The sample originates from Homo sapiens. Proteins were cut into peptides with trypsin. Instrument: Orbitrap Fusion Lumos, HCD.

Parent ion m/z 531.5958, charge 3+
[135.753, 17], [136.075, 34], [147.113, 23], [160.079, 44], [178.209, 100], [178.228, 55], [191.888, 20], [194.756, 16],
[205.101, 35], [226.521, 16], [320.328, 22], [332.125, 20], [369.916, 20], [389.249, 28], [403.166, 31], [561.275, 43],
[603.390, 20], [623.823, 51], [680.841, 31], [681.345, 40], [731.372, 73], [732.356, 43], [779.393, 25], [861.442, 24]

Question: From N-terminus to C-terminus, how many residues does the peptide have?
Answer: 12 amino acid residues.

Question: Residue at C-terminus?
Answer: K, that is, lysine.

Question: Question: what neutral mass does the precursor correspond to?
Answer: It is 1591.766 Da, since (m/z − 1.00728) × 3 gives that value.

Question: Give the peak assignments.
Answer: 147.113 is y1+, 389.249 is y2+, 603.390 is y4+, 623.823 is y9++, 680.841 is y10++, 731.372 is y11++, 205.101 is a2+, 136.075 is Y immonium, 681.345 is y10++ iso1

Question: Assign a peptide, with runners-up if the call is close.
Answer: MTNYDVEHTIK[+114.0429]K 95%

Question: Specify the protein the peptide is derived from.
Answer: Annexin A6 (ANXA6, P08133), residues 569 to 580.